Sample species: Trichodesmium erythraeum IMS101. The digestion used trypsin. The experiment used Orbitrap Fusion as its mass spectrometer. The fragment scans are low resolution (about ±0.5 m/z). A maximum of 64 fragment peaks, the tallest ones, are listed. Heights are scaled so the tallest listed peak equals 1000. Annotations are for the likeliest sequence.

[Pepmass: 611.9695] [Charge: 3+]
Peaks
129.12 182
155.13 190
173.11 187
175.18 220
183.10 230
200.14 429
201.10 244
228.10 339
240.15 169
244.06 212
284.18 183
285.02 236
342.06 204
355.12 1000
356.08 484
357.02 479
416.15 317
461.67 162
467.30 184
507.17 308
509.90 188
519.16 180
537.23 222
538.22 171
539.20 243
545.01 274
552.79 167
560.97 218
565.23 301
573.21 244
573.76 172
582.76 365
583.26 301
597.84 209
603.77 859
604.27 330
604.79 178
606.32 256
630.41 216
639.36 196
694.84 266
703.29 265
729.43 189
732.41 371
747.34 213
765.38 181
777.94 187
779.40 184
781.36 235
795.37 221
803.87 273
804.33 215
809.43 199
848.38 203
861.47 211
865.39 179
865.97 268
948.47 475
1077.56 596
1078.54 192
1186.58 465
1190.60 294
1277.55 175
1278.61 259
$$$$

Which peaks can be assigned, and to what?
175.18 -> y(1) +R, 604.27 -> y(5), 732.41 -> y(6) +K, 861.47 -> y(7) +E, 948.47 -> y(8) +S, 1077.56 -> y(9) +E, 1190.60 -> y(10) +L, 1277.55 -> y(11) +S, 639.36 -> y(11) 2+, 703.29 -> y(12) 2+ +Q, 747.34 -> y(13) 2+ +S, 803.87 -> y(14) 2+ +N, 228.10 -> b(2) +NL, 342.06 -> b(3) +N, 630.41 -> y(11)-H2O 2+, 200.14 -> a(2), 729.43 -> a(7), 539.20 -> y(9) 2+ or b(5)-H2O, 1078.54 -> y(9) 13C

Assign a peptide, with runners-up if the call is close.
NLNSQSLESEKLDSNR
Chance of being right: 0.99

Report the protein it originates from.
histidine kinase (Tery_1669, Q114Y4), residues 213 to 228.

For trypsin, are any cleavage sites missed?
Missed after K11; count 1.

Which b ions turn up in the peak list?
b2 and b3.

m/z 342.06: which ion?
m/z 342.06 is labelled b(3), which refers to the first 3 residues (NLN), charge 1+.